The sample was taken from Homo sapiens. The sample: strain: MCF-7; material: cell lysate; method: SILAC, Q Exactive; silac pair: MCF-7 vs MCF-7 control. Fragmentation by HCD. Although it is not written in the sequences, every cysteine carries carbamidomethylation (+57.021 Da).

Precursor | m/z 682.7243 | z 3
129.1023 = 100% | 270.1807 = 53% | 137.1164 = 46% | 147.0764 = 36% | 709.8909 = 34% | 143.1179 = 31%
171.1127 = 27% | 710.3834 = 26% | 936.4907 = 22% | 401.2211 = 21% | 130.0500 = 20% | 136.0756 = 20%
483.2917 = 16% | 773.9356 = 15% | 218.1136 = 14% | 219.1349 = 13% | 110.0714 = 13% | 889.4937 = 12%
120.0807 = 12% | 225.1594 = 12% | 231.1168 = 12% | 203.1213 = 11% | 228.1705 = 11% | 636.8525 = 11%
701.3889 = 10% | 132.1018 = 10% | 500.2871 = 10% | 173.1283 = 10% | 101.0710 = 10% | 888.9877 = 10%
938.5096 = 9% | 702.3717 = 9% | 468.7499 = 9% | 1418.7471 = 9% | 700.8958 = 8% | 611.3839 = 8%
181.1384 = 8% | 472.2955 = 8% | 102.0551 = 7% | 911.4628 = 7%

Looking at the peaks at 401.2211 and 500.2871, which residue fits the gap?
The observed gap, 99.0660, agrees with the residue mass of valine (V), 99.0684.

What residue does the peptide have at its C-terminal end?
That is glutamine (Q).

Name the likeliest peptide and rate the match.
GLVMVKPGSIKPHQKVEAQ
Estimated confidence: 99%

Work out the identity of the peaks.
270.1807 is b3+; 147.0764 is y1+; 709.8909 is y13++; 143.1179 is a2+; 171.1127 is b2+; 936.4907 is y8+; 401.2211 is b4+; 130.0500 is y1-NH3+; 483.2917 is int PGSIK; 773.9356 is y14++; 218.1136 is y2+; 110.0714 is Imm-H; 889.4937 is y16++ isotope; 231.1168 is int VM; 203.1213 is int VM-CO; 228.1705 is int VK; 500.2871 is b5+; 101.0710 is Imm-Q; 888.9877 is y16++; 702.3717 is y6+; 468.7499 is y8++; 700.8958 is y13-H2O++; 472.2955 is a5+; 102.0551 is Imm-E

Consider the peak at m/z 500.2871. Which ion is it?
m/z 500.2871 is due to b5+, that is, the first 5 residues (GLVMV), charge 1+.

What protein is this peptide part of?
Elongation factor Tu, mitochondrial (TUFM, P49411), residues 340 to 358.

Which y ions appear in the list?
y1, y2, y6, y8, y13, y14 and y16.